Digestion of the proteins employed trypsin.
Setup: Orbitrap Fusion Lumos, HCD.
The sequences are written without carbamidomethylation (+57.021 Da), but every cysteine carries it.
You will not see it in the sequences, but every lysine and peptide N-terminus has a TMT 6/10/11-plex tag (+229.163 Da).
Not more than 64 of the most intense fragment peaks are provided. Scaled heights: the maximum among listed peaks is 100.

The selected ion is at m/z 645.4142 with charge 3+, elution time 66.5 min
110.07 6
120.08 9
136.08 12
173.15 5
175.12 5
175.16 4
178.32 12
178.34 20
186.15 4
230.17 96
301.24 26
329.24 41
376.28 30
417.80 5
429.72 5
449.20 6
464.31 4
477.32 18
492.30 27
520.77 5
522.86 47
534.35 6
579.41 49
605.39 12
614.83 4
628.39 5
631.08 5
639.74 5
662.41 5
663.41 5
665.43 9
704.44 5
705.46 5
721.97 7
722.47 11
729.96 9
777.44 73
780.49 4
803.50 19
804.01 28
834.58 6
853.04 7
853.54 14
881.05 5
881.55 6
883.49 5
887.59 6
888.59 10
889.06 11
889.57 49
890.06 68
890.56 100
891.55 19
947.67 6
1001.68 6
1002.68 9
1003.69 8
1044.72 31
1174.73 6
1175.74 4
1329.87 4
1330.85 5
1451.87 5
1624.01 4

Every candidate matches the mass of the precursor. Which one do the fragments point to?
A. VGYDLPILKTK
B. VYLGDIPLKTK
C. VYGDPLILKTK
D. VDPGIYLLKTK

Candidate B: VYLGDIPLKTK.

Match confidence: very strong
Assigned peaks:
136.08 imm(Y)
230.17 whole tag
301.24 a1
329.24 b1
376.28 y1
417.80 y3^2
449.20 internal-YLGD
464.31 a2
477.32 y2
492.30 b2
522.86 y5^2
579.41 y6^2
605.39 b3
639.74 precursor-17^3
662.41 b4
665.43 y8^2
721.97 y9^2
722.47 y9^2+i
777.44 b5
803.50 y10^2
804.01 y10^2+i
834.58 y3
947.67 y4
1044.72 y5
1329.87 y8